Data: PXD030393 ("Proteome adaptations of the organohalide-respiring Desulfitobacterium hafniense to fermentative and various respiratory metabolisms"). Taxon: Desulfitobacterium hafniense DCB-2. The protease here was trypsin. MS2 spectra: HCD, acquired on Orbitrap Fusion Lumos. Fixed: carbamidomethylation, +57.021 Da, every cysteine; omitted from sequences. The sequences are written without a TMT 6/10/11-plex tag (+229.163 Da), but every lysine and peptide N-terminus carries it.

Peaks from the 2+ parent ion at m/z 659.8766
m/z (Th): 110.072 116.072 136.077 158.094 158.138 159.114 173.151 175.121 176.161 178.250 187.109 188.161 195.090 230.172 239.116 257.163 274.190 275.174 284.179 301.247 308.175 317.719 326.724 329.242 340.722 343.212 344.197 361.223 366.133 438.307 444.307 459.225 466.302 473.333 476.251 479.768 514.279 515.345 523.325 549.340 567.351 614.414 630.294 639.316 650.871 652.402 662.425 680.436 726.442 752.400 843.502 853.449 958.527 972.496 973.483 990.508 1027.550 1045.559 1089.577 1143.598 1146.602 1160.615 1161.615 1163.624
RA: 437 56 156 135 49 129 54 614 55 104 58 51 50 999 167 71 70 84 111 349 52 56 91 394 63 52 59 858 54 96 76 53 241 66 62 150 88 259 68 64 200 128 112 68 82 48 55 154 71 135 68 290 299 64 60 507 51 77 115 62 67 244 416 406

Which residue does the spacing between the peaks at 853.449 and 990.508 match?
A gap of 137.059 fits histidine (H), residue mass 137.059.

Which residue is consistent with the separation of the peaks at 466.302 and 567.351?
The distance between the peaks is 101.049, which fits the residue mass of threonine (T), 101.048.

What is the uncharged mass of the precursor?
1317.739 Da, i.e. (m/z − 1.00728) × 2.

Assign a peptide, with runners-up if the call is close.
VHTLYDSVR
Confidence in the match: 99%

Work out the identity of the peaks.
imm. H 110.072; imm. Y 136.077; y1-NH3 158.094; int(SV-CO) 159.114; y1 175.121; int(SV) 187.109; cleaved tag 230.172; int(HT) 239.116; y2-NH3 257.163; y2 274.190; a1 301.247; b1 329.242; b4^2+ 340.722; y3-H2O 343.212; y3-NH3 344.197; y3 361.223; int(YDS) 366.133; a2 438.307; y4-NH3 459.225; b2 466.302; y4 476.251; b6^2+ 479.768; b7-H2O^2+ 514.279; b3-H2O 549.340; b3 567.351; y5 639.316; p-H2O^2+ 650.871; b4-H2O 662.425; b4 680.436; y6 752.400; b5 843.502; y7 853.449; b6 958.527; y8-H2O 972.496; y8-NH3 973.483; y8 990.508; b7-H2O 1027.550; b7 1045.559

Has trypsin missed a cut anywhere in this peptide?
It has none.

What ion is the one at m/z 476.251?
m/z 476.251 is identified as y4, representing the last 4 residues (DSVR), charge 1+.

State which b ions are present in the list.
b1, b2, b3, b4, b5, b6 and b7.

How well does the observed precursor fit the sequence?
The deviation from the calculated m/z of 659.8695 is +10.8 ppm.